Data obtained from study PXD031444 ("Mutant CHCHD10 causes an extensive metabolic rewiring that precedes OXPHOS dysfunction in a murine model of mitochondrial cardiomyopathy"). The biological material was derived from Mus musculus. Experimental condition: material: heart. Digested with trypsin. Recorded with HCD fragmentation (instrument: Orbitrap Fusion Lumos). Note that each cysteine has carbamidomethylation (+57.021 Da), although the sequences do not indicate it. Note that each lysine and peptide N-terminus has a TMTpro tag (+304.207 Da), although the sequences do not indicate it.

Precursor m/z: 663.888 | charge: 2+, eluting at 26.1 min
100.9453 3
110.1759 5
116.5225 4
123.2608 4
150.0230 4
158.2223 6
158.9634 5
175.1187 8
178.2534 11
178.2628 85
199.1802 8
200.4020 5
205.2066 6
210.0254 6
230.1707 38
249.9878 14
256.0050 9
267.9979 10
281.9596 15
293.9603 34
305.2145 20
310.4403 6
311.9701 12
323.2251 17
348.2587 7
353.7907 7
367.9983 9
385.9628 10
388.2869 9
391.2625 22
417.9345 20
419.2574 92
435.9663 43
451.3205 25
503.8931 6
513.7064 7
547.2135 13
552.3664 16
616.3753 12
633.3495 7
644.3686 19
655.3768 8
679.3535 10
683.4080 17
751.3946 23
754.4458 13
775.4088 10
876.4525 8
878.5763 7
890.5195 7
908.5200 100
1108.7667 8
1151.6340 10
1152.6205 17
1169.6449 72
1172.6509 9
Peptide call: NPGAMTK
Posterior probability: 99%
Chemical formula: C45[13C]14H101N11[15N]4O16S | Matched intensity: 37% | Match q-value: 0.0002 | Protein match: [F-actin]-monooxygenase MICAL1 (Mical1, Q8VDP3) | Residues: 886-892 | Order taken from the database: P2-G3
Fragment assignments:
451.3205: y1
552.3664: y2
683.4080: y3
754.4458: y4
908.5200: y6
419.2574: b1
644.3686: b4
775.4088: b5
876.4525: b6
391.2625: a1
616.3753: a4
655.3768: p-NH3++
305.2145: intact tag